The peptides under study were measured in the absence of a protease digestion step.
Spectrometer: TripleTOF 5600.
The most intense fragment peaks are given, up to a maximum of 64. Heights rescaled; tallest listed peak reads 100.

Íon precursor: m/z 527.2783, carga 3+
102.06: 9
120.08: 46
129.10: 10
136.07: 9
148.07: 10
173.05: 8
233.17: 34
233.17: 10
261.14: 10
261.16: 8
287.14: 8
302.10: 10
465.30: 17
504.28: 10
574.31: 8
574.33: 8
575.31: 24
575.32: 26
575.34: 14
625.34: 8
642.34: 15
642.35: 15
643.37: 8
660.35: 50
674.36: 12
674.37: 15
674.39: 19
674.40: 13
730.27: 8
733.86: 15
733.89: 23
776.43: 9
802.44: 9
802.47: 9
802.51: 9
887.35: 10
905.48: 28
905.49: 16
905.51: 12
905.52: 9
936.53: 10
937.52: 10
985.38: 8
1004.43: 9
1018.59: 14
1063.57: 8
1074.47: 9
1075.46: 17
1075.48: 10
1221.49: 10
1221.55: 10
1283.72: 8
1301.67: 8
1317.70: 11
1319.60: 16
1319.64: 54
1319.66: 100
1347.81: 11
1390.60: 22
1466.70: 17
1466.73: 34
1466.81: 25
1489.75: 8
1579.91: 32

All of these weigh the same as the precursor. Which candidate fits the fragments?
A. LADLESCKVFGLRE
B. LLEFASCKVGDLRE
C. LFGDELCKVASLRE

C = LFGDELCKVASLRE.

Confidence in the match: 0.99
Peaks accounted for: 1319.66 (y12), 660.35 (y12^2), 120.08 (imm. F), 1466.73 (y13), 233.17 (a2), 575.31 (y5), 674.39 (y6), 905.49 (y8), 733.86 (y13^2), 1018.59 (y9), 148.07 (y1), 302.10 (GDE internal), 504.28 (y4), 802.47 (y7), 1301.67 (y12-H2O), 287.14 (y2-NH3), 574.31 (y10^2), 261.16 (b2)